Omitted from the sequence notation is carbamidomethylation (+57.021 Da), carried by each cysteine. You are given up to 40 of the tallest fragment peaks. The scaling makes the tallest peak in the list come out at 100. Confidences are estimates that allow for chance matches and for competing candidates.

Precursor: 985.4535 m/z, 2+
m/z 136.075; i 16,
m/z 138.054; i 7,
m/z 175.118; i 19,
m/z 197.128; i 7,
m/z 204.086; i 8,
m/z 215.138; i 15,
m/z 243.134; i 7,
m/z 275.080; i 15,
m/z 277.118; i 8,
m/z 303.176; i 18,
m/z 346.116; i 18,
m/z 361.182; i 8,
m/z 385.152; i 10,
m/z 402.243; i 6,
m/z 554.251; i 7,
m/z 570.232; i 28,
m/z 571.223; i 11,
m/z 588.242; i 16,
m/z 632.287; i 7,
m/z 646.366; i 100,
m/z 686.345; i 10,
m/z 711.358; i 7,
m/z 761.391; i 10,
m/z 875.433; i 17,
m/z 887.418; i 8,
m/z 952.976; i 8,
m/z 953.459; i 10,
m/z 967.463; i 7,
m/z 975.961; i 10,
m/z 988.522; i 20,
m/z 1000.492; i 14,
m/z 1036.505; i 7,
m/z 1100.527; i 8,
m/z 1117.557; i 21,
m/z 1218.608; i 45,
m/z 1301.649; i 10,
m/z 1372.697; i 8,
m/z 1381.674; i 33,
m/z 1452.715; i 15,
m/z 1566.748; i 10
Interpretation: YGM(ox)TEAGMILSNPLDGER, very likely
Mods: oxidation on M3; Molecular formula: C82H132N22O30S2; Error: +0.2 ppm; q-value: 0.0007; Organism: Nasonia vitripennis; Neutral mass: 1968.892 Da; Residues whose order the peaks leave open: Y1-E5, G7-L10, S11-N12, P13-D15, G16-E17
Fragment matches: immonium Y 136.08 | y1 175.12 | y3 361.18 | y6 686.35 | y8 887.42 | y12 1301.65 | y13 1372.70
Probably mixed in: EICNAYTELNDPFVQR (2+), giving b2 243.13 | y2 303.18 | y3 402.24 | b5 588.24 | y5 646.37 | y6 761.39 | y7 875.43 | y8 988.52 | y9 1117.56 | y10 1218.61 | y11 1381.67 | y12 1452.72 | y13 1566.75

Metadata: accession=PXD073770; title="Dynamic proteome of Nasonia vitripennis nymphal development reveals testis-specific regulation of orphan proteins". The analysed material came from Nasonia vitripennis. enzyme=trypsin. The data come from Q Exactive HF.